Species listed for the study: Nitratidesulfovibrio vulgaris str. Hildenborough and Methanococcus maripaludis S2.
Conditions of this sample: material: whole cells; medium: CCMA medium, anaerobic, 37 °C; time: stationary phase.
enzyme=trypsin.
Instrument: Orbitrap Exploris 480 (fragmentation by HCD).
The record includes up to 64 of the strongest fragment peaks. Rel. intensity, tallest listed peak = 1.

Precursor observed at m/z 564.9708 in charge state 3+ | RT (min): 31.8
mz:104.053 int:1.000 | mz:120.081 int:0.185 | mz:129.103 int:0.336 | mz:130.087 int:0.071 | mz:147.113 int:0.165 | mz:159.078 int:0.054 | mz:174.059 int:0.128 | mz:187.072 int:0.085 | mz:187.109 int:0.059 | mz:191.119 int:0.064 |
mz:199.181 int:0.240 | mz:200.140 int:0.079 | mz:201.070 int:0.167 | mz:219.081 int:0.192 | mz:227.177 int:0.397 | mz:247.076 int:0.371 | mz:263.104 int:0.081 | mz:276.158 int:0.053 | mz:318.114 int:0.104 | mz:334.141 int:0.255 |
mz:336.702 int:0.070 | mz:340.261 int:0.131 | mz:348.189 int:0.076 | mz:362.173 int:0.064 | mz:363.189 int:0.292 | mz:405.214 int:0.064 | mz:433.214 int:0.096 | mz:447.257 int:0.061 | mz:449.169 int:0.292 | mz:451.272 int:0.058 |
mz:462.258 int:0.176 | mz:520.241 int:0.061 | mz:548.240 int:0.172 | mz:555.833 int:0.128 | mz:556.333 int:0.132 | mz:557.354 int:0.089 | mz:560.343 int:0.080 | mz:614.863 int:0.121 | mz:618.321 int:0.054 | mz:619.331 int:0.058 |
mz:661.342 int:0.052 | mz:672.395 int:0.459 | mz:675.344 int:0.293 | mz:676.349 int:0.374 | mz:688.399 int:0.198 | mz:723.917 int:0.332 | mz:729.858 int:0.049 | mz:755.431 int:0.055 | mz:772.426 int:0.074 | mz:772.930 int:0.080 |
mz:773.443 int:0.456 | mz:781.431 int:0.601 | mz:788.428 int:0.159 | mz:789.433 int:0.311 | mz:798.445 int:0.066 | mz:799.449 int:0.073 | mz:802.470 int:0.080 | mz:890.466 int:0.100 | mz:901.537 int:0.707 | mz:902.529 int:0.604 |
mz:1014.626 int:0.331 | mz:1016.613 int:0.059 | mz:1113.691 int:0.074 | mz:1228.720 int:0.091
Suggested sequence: MDAFDVIKTPIVSEK
Assignment confidence: 99%
Cleavages seen: 13 of 14
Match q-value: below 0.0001
Protein match: Large ribosomal subunit protein uL23 (rpl23, Q6LX09)
Residues: 1-15
Species: Methanococcus maripaludis
Neutral mass: 1691.891 Da
Order not fixed by the main ion series: P10-I11
Marked peaks:
mz:104.053 int:1.000 imm(M) | mz:120.081 int:0.185 imm(F) | mz:129.103 int:0.336 y1-H2O | mz:130.087 int:0.071 y1-NH3 | mz:147.113 int:0.165 y1 | mz:159.078 int:0.054 int. DA-CO | mz:174.059 int:0.128 n/a | mz:187.072 int:0.085 int. DA | mz:187.109 int:0.059 int. VS | mz:191.119 int:0.064 n/a |
mz:199.181 int:0.240 n/a | mz:200.140 int:0.079 n/a | mz:201.070 int:0.167 n/a | mz:219.081 int:0.192 a2 | mz:227.177 int:0.397 n/a | mz:247.076 int:0.371 b2 | mz:263.104 int:0.081 int. FD | mz:276.158 int:0.053 y2 | mz:318.114 int:0.104 b3 | mz:334.141 int:0.255 int. DAF |
mz:336.702 int:0.070 y6 2+ | mz:340.261 int:0.131 n/a | mz:348.189 int:0.076 n/a | mz:362.173 int:0.064 int. FDV | mz:363.189 int:0.292 y3 | mz:405.214 int:0.064 n/a | mz:433.214 int:0.096 n/a | mz:447.257 int:0.061 n/a | mz:449.169 int:0.292 int. DAFD | mz:451.272 int:0.058 y8 2+ |
mz:462.258 int:0.176 y4 | mz:520.241 int:0.061 n/a | mz:548.240 int:0.172 n/a | mz:555.833 int:0.128 n/a | mz:556.333 int:0.132 n/a | mz:557.354 int:0.089 y10 2+ | mz:560.343 int:0.080 n/a | mz:614.863 int:0.121 y11 2+ | mz:618.321 int:0.054 n/a | mz:619.331 int:0.058 n/a |
mz:661.342 int:0.052 n/a | mz:672.395 int:0.459 y6 | mz:675.344 int:0.293 n/a | mz:676.349 int:0.374 n/a | mz:688.399 int:0.198 y12 2+ | mz:723.917 int:0.332 y13 2+ | mz:729.858 int:0.049 n/a | mz:755.431 int:0.055 y7-H2O | mz:772.426 int:0.074 y14-H2O 2+ | mz:772.930 int:0.080 y14-H2O 2+ iso1 |
mz:773.443 int:0.456 y7 | mz:781.431 int:0.601 y14 2+ | mz:788.428 int:0.159 n/a | mz:789.433 int:0.311 n/a | mz:798.445 int:0.066 n/a | mz:799.449 int:0.073 n/a | mz:802.470 int:0.080 n/a | mz:890.466 int:0.100 n/a | mz:901.537 int:0.707 y8 | mz:902.529 int:0.604 n/a |
mz:1014.626 int:0.331 y9 | mz:1016.613 int:0.059 n/a | mz:1113.691 int:0.074 y10 | mz:1228.720 int:0.091 y11
Probably co-isolated: ILLLGSGELGR/2 at m/z 564.35, with b2 227.177, b3 340.261, y6 618.321, y7 675.344, y8 788.428